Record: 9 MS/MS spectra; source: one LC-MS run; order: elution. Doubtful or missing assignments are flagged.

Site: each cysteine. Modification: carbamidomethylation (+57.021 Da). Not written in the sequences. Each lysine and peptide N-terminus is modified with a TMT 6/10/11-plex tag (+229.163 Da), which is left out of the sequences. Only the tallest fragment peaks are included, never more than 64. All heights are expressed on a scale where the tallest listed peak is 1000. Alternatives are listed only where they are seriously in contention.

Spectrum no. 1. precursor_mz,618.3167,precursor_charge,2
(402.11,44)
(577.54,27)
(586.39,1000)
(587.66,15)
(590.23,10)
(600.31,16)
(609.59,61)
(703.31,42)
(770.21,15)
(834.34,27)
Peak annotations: 834.34 -> y7, 402.11 -> b2 +GD, 590.23 -> b4 +ST, 703.31 -> b5 +L
Best hit: GDSTLPM(ox)NR
Confidence: highly likely
Backbone bonds with an ion: 3 of 8; Stretches of unproven order: G1-D2, S3-T4, P6-R9

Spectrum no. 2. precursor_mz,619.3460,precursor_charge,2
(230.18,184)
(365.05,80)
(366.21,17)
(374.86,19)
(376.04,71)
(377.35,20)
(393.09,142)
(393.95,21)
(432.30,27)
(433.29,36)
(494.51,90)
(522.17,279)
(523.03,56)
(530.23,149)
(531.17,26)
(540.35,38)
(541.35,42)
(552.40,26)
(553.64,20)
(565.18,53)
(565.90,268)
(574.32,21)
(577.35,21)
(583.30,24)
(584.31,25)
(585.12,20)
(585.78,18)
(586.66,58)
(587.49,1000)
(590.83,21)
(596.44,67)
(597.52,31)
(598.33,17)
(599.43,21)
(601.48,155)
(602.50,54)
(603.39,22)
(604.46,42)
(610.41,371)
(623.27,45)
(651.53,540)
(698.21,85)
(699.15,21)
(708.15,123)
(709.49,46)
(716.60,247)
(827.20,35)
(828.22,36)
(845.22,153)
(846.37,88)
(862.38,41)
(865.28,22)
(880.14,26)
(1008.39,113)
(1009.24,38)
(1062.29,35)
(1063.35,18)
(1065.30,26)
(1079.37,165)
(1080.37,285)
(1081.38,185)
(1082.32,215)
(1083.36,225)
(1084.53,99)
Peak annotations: none
Best hit: not identified

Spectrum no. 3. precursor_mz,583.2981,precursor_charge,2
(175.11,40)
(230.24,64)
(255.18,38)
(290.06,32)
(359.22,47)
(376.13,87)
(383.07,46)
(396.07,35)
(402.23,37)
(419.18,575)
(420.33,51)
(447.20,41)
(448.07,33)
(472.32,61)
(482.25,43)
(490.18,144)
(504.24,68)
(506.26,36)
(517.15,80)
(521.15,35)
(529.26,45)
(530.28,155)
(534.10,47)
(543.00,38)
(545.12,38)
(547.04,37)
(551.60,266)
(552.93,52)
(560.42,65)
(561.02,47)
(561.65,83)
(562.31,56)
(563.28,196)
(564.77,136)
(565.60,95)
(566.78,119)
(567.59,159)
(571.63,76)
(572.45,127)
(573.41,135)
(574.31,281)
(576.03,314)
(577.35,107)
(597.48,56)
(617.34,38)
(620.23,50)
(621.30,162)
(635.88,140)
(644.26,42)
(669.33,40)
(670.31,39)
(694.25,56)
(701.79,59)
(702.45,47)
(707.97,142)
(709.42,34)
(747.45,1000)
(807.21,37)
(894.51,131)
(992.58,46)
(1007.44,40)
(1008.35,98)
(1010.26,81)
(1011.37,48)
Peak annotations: 175.11 -> y1 +R, 419.18 -> y3 +FP, 694.25 -> y5 +CD, 359.22 -> b1 +E, 472.32 -> b2 +I, 747.45 -> b4 +CD, 894.51 -> b5 +F, 255.18 -> y2-17, 402.23 -> y3-17, 574.31 -> prec-18(2+), 420.33 -> y3+i
Best hit: EICDFPR
Confidence: highly likely
Backbone bonds with an ion: 5 of 6; Stretches of unproven order: C3-D4

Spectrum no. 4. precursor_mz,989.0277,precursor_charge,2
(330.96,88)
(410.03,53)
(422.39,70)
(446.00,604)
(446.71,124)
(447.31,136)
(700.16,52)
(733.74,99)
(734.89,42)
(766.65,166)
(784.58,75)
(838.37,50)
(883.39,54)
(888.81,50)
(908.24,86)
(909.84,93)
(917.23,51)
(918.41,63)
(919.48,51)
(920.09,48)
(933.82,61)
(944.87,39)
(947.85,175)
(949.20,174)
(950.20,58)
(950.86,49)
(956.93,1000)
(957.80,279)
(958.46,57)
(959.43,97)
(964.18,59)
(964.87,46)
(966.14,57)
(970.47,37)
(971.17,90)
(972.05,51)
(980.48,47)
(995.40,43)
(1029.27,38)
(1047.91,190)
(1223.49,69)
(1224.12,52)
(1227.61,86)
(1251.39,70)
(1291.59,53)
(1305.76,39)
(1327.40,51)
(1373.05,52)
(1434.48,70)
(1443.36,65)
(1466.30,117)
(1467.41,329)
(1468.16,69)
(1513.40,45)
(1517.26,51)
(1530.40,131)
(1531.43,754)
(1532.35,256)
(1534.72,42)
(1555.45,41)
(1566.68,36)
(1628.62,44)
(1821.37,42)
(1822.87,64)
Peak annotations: none
Best hit: none found

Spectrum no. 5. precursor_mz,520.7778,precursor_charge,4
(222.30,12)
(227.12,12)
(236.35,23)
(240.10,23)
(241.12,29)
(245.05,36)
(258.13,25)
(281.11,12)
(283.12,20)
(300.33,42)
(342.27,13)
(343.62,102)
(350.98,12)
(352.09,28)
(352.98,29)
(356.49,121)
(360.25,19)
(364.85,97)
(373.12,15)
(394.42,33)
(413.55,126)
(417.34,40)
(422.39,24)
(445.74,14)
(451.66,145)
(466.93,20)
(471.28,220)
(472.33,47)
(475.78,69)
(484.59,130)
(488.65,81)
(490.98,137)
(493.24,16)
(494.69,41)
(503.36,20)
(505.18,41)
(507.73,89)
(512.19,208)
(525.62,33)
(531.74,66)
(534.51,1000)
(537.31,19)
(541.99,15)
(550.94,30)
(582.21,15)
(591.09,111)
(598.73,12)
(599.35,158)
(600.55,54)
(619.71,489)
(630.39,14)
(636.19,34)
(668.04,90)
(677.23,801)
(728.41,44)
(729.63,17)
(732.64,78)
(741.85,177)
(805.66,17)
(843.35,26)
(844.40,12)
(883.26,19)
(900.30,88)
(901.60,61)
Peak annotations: none
Best hit: no confident match

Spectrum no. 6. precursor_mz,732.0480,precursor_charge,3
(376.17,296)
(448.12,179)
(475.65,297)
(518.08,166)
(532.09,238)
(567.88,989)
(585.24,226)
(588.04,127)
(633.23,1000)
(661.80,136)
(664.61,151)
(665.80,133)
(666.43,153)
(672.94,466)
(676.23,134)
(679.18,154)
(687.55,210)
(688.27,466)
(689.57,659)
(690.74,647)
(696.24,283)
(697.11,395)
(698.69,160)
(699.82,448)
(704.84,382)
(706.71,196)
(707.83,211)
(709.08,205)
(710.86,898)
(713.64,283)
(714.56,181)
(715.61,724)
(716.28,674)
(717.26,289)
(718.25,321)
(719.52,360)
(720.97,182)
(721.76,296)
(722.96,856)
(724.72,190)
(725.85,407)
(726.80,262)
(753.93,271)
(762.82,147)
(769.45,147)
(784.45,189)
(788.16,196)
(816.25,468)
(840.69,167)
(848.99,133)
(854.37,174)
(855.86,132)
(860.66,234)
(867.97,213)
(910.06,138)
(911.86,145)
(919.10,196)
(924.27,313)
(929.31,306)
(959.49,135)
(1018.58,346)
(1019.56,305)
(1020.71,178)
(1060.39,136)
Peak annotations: none
Best hit: not identified

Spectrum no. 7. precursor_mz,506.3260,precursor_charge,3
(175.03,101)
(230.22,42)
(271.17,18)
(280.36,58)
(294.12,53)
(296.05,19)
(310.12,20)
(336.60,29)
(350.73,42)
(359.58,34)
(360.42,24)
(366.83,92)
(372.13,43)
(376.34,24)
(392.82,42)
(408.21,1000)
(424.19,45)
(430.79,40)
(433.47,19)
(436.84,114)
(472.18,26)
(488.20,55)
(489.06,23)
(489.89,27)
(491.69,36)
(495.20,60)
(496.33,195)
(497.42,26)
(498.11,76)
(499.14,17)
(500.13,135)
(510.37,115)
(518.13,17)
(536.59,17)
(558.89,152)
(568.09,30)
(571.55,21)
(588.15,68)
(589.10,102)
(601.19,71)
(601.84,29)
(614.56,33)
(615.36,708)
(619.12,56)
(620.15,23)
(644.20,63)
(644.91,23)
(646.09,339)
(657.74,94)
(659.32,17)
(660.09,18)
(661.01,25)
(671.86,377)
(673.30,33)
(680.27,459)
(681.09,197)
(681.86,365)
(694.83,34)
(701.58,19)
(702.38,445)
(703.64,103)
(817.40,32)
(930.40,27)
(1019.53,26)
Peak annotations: 175.03 -> y1 +R, 702.38 -> y6, 817.40 -> y7 +D, 930.40 -> y8 +L, 350.73 -> b2(2+) +KL, 408.21 -> b3(2+) +D, 436.84 -> b4(2+) +G, 1019.53 -> b5 +F, 510.37 -> b5(2+), 558.89 -> b6(2+) +P, 615.36 -> b7(2+) +L, 671.86 -> b8(2+) +L
Best hit: KLDGFPLLR
Confidence: almost certain
Backbone bonds with an ion: 8 of 8; Stretches of unproven order: none

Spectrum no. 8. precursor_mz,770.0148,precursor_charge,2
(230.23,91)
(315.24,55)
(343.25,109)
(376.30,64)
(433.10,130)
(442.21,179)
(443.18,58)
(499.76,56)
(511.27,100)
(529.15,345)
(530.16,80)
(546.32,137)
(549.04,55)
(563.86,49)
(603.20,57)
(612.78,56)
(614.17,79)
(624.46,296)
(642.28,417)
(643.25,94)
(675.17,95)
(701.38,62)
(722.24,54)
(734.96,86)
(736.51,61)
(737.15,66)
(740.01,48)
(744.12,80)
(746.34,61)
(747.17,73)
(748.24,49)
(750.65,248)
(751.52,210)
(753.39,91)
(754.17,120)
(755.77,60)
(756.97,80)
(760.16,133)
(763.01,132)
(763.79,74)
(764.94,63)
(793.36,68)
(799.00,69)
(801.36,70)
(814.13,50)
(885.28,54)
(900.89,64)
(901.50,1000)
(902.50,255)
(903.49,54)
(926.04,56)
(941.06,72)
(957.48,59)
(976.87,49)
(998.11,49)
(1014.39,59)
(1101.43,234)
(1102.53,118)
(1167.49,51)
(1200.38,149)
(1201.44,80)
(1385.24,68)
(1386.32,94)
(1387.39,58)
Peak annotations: none
Best hit: not identified

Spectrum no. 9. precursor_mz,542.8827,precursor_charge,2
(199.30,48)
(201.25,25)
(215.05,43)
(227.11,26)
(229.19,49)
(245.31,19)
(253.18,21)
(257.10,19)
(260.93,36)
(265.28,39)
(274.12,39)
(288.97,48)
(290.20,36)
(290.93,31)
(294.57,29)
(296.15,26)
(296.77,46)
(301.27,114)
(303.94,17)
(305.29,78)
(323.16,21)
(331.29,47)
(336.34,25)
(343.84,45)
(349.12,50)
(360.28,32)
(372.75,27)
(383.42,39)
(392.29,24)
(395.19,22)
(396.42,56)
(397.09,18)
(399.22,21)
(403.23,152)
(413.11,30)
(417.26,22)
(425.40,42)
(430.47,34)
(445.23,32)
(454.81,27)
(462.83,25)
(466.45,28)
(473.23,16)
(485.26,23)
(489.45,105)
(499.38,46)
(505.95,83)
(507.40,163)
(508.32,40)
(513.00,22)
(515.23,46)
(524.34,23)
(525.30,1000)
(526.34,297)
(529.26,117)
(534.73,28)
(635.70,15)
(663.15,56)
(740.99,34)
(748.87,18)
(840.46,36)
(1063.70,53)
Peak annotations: none
Best hit: no reliable match

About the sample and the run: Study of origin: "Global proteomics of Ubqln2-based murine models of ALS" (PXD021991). Organisms in this study: Homo sapiens and Mus musculus. Enzyme: trypsin. MS/MS fragmentation: CID. The fragment scans are low resolution (about ±0.5 m/z).